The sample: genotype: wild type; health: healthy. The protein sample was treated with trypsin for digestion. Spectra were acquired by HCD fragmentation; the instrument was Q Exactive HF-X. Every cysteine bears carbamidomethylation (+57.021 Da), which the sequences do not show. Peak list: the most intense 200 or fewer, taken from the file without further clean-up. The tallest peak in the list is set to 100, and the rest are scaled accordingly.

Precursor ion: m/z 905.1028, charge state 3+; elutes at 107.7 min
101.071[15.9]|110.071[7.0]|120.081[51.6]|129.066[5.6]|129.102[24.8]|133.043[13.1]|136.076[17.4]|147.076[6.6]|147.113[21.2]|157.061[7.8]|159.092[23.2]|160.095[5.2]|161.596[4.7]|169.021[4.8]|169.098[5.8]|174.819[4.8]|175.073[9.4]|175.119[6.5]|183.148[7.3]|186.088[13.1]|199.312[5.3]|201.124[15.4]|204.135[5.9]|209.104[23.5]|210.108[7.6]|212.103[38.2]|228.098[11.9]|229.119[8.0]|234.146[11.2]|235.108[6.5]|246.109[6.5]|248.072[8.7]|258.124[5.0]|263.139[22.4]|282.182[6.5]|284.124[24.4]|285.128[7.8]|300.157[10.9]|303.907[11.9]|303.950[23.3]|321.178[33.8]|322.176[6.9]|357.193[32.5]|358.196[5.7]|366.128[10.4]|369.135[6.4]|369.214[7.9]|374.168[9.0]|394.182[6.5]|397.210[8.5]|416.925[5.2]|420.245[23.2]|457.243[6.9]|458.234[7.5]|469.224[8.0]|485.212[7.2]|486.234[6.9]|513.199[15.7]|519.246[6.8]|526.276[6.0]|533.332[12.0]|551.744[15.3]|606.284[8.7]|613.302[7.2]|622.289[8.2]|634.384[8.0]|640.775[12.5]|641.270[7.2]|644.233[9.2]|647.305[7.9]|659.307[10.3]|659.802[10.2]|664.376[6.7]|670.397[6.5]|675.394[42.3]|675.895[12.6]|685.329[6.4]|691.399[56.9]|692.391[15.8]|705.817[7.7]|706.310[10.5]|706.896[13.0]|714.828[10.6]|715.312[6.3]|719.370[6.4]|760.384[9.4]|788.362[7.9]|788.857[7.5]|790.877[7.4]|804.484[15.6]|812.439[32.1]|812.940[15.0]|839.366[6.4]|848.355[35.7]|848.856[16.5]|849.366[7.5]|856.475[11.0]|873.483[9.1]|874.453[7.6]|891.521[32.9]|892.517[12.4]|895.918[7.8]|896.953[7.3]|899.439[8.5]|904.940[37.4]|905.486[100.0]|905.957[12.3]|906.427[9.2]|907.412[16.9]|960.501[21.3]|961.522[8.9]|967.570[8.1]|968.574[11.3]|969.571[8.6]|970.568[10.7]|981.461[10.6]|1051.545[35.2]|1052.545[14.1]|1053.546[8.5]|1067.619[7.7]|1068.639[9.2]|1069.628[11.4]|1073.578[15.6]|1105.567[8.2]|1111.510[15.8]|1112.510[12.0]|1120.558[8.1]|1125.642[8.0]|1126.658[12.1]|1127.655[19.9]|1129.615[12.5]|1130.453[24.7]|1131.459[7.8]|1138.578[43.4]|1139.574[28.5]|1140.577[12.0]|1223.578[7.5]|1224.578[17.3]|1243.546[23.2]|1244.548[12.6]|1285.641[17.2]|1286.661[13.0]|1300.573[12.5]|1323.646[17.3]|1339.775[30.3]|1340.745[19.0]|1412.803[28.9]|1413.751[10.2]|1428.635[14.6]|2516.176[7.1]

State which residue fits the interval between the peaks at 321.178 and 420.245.
A difference of 99.067 is observed; it matches valine (V), residue mass 99.068.

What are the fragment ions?
101.07 (imm Q), 110.07 (imm H), 120.08 (imm F), 129.10 (y(1)-H2O), 133.04 (imm C(cam)), 147.08 (a(2)), 147.11 (y(1)), 157.06 (b(2)-H2O), 175.07 (b(2)), 228.10 (b(3)-H2O), 234.15 (y(2)), 246.11 (b(3)), 321.18 (y(3)), 374.17 (b(4)), 420.25 (y(4)), 526.28 (y(10) 2+), 533.33 (y(5)), 622.29 (b(11) 2+), 634.38 (y(6)), 691.40 (y(7)), 705.82 (b(13)-H2O 2+), 706.31 (b(13)-NH3 2+), 714.83 (b(13) 2+), 788.36 (b(14) 2+), 804.48 (y(8)), 891.52 (y(9)), 892.52 (y(9) isotope), 899.44 (precursor-NH3 3+), 1051.55 (y(10)), 1052.55 (y(10) isotope), 1053.55 (y(10) 2nd isotope), 1120.56 (y(11)-H2O), 1130.45 (b(10)), 1131.46 (b(10) isotope), 1138.58 (y(11)), 1139.57 (y(11) isotope), 1140.58 (y(11) 2nd isotope), 1243.55 (b(11)), 1244.55 (b(11) isotope), 1285.64 (y(12)), 1300.57 (b(12)), 1428.64 (b(13))

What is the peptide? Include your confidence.
SSAQLDEHDFLGQFSCSLGTIVSSK (99%)

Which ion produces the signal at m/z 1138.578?
The ion y(11) gives the peak at m/z 1138.578; it corresponds to the last 11 residues (SCSLGTIVSSK), charge 1+.